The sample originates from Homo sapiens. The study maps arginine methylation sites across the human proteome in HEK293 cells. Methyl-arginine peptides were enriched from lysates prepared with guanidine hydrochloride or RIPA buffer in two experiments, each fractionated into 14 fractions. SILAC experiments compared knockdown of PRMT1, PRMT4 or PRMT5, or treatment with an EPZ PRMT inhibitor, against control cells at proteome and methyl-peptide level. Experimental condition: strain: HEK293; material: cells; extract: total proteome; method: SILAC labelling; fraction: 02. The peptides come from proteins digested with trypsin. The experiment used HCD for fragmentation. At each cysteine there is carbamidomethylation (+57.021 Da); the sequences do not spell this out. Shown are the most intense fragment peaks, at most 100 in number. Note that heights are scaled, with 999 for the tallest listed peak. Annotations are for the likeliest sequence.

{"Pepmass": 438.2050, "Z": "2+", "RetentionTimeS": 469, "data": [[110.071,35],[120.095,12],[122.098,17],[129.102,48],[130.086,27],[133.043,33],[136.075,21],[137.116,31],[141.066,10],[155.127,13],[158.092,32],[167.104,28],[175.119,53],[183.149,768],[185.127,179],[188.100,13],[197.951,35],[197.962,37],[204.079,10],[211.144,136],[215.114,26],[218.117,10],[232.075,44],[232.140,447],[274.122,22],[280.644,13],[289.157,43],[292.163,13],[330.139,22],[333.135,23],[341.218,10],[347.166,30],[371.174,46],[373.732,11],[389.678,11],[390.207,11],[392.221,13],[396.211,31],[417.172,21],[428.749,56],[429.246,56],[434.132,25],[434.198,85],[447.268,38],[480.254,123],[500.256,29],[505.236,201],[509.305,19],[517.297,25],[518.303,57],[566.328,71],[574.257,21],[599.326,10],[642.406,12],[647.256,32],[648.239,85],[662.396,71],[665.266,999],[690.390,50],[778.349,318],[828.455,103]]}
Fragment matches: 175.119 is y1+, 232.140 is y2+, 347.166 is y3+, 434.198 is y4+, 505.236 is y5+, 665.266 is y6+, 333.135 is y6++, 778.349 is y7+, 389.678 is y7++, 211.144 is b2+, 371.174 is b3+, 158.092 is y1-NH3+, 215.114 is y2-NH3+, 330.139 is y3-NH3+, 417.172 is y4-NH3+, 647.256 is y6-H2O+, 648.239 is y6-NH3+, 183.149 is a2+, 204.079 is internal-CA-CO, 232.075 is internal-CA, 274.122 is internal-IC, 434.132 is internal-CASD, 133.043 is imm(C(cam))
Proposed sequence: PICASDGR (prob. 50%) / PLCASDGR (prob. 50%)
Observed mass: 874.395 Da